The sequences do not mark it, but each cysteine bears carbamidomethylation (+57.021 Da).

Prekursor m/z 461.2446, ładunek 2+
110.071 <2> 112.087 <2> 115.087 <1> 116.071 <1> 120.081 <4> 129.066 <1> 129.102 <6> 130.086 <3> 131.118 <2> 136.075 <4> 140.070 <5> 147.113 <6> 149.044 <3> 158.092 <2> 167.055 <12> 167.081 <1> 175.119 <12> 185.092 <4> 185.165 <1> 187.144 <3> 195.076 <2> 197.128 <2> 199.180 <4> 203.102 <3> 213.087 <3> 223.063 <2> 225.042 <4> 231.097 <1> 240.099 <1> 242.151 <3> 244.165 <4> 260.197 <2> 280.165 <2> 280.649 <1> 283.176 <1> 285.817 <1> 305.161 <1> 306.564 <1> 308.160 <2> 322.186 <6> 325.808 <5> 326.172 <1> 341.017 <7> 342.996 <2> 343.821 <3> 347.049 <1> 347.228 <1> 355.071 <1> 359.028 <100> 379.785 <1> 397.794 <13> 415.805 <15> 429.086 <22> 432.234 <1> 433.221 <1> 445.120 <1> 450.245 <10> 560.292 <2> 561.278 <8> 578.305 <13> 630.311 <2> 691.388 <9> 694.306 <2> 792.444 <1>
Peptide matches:
* ETLQQFR | firm
PTMs: none
Calculated mass: 920.4716 Da
Explained intensity: 24%
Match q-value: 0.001
Order not shown by the fragments: none
Identified fragments: y1+ +R at 175.119, y2+ +F at 322.186, y3+ +Q at 450.245, y4+ +Q at 578.305, y5+ +L at 691.388, y6+ +T at 792.444, b2+ +ET at 231.097, y1-NH3+ at 158.092, y2-NH3+ at 305.161, y3-H2O+ at 432.234, y3-NH3+ at 433.221, y4-H2O+ at 560.292, y4-NH3+ at 561.278, b2-H2O+ at 213.087, b3-H2O+ at 326.172, a2+ at 203.102, imm(R-NH3) at 112.087, imm(F) at 120.081

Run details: Digestion of the proteins employed trypsin. Peptides were fragmented with HCD and the spectra were recorded on Q Exactive.